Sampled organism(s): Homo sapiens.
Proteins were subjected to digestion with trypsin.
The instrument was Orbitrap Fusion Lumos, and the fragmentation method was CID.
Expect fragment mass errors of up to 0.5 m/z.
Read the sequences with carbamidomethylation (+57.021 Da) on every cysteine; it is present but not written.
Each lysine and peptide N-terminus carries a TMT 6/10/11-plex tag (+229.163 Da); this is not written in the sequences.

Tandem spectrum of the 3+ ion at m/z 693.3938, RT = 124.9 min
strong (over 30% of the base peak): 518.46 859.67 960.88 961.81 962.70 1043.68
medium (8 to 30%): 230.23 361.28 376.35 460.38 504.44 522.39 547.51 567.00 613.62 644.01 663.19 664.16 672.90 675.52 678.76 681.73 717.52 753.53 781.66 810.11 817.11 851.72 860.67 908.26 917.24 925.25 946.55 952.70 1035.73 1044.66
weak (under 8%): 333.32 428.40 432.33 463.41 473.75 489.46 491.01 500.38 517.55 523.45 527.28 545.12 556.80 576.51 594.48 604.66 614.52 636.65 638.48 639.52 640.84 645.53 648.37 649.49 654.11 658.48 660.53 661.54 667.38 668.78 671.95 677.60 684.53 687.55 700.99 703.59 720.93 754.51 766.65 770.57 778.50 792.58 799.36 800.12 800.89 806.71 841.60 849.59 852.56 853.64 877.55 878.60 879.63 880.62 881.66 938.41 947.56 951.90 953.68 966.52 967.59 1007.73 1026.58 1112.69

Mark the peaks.
333.32 a1, 361.28 b1, 428.40 y4-H2O, 460.38 b2, 517.55 y5, 518.46 b5(2+), 522.39 y10(2+), 547.51 b3, 567.00 b6(2+), 644.01 b8(2+), 645.53 y6, 717.52 b9(2+), 781.66 b10(2+), 792.58 y7, 810.11 y13(2+), 817.11 b11(2+), 849.59 y8, 851.72 b12-H2O(2+), 859.67 y14(2+), 908.26 b13-H2O(2+), 917.24 b13(2+), 946.55 y9, 947.56 y9+i, 952.70 b14(2+), 1035.73 b5, 1043.68 y10, 1044.66 y10+i

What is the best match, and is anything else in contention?
MVSMKPPGFQASLAR (prob. 99%)

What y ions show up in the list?
y5, y6, y7, y8, y9, y10, y13 and y14.